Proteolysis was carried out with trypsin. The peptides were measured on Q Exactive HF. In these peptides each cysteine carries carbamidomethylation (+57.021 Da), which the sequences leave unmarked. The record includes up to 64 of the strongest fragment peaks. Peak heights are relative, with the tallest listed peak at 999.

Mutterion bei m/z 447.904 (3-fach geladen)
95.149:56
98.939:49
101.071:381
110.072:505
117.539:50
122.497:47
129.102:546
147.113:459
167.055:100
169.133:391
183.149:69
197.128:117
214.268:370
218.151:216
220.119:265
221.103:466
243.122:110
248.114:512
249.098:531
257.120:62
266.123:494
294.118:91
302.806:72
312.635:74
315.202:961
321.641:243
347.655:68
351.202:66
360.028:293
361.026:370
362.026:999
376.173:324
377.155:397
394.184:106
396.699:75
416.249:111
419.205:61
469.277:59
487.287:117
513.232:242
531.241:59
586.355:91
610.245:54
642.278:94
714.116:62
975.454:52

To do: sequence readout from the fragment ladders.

The precursor m/z of 447.904 at charge 3+ translates to a neutral mass of 1340.690 Da.

The y ions, taken from the C-terminus, build up from water plus a proton (19.018):
y1 147.113: +128.095 = K
y2 218.151: +71.038 = A
y3 315.202: +97.051 = P
y4 416.249: +101.047 = T
y5 487.287: +71.038 = A
y6 586.355: +99.068 = V
Between the last y ion and the whole peptide (MH+): 755.34 = residues not identified by this step

b fragments, read from the N-terminus, starting with one proton (1.007):
b2 266.123: +265.116 = possibly H + Q (order not shown)
b3 394.184: +128.061 = Q
b4 531.241: +137.057 = H

Joining the ladders at b 531.241 and y 586.355: 225.11 = possibly P + Q (order not shown)

What the steps support is (265.116 Da)QH(225.11 Da)VATPAK; they leave the rest open.

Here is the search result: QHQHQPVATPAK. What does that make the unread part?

Gap 265.116 -> QH (265.117)
Gap 225.11 -> QP (225.111)
Calculated mass 1340.695 Da; observed 1340.690 Da.

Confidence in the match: secure
Peak labels: 101.071 = a1, 110.072 = immonium H, 129.102 = y1-H2O, 147.113 = y1, 169.133 = internal-PV-CO, 197.128 = internal-PV, 218.151 = y2, 248.114 = b2-H2O, 249.098 = b2-NH3, 257.120 = b4-H2O^2+, 266.123 = b2, 315.202 = y3, 321.641 = b5-NH3^2+, 376.173 = b3-H2O, 377.155 = b3-NH3, 394.184 = b3, 416.249 = y4, 419.205 = b7-H2O^2+, 469.277 = y5-H2O, 487.287 = y5, 513.232 = b4-H2O, 531.241 = b4, 586.355 = y6, 642.278 = b5-NH3